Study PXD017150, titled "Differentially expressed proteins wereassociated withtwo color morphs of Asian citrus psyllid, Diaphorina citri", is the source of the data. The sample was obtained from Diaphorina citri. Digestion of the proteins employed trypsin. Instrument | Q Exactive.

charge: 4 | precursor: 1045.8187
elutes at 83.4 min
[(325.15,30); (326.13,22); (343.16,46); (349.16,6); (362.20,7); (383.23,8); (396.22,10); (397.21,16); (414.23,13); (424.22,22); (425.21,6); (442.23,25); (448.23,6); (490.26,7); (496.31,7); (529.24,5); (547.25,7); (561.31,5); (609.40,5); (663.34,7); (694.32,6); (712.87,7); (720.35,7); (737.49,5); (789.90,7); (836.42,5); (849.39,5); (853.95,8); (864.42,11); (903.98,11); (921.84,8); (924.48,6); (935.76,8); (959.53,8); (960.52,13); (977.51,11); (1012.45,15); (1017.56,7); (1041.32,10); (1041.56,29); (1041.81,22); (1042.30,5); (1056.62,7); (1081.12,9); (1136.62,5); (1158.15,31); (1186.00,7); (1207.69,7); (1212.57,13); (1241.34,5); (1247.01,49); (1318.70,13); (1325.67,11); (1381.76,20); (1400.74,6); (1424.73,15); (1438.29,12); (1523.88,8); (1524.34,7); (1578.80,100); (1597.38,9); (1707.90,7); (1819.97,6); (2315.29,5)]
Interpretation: QVDVPSFSGAFGILPNHVPTLAILKPGVITVYETEGASQK (confidence 0.90)
Modifications: none; Calculated monoisotopic mass: 4179.2256 Da; Share of listed intensity explained: 75%; Bonds covered: 18 of 39; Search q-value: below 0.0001; Protein: ATP synthase F(1) complex subunit delta, mitochondrial (LOC103511460, A0A3Q0J2R9); Measured neutral mass: 4179.246 Da; Order not shown by the fragments: Q1-D3, P5-F7, S8-I13, P15-H17, P19-I23, P26-G27, T30-V31, T34-E35, G36-A37, S38-K40
Peak annotations:
[(325.15,30) = b_3-H2O; (326.13,22) = b_3-NH3; (343.16,46) = b_3; (349.16,6) = PNH internal; (362.20,7) = y_3; (383.23,8) = PTLA internal; (396.22,10) = ?; (397.21,16) = ?; (414.23,13) = a_4; (424.22,22) = b_4-H2O; (425.21,6) = b_4-NH3; (442.23,25) = b_4; (448.23,6) = PNHV internal; (490.26,7) = y_5; (496.31,7) = PTLAI internal; (529.24,5) = ?; (547.25,7) = y_10-H2O++; (561.31,5) = ?; (609.40,5) = PTLAIL internal; (663.34,7) = y_12++; (694.32,6) = ?; (712.87,7) = y_13++; (720.35,7) = y_7; (737.49,5) = ?; (789.90,7) = y_15++; (836.42,5) = ?; (849.39,5) = y_8; (853.95,8) = y_16++; (864.42,11) = ?; (903.98,11) = ?; (921.84,8) = ?; (924.48,6) = b_18-H2O++; (935.76,8) = ?; (959.53,8) = ?; (960.52,13) = ?; (977.51,11) = ?; (1012.45,15) = y_9; (1017.56,7) = ?; (1041.32,10) = precursor-H2O++++; (1041.56,29) = precursor-NH3++++; (1041.81,22) = precursor-NH3++++ M+1; (1042.30,5) = ?; (1056.62,7) = ?; (1081.12,9) = ?; (1136.62,5) = y_33+++; (1158.15,31) = y_22++; (1186.00,7) = ?; (1207.69,7) = y_23++; (1212.57,13) = y_11; (1241.34,5) = ?; (1247.01,49) = y_36+++; (1318.70,13) = ?; (1325.67,11) = y_12; (1381.76,20) = y_26++; (1400.74,6) = b_14-H2O; (1424.73,15) = y_13; (1438.29,12) = y_27++; (1523.88,8) = ?; (1524.34,7) = ?; (1578.80,100) = y_15; (1597.38,9) = ?; (1707.90,7) = ?; (1819.97,6) = y_17; (2315.29,5) = y_22]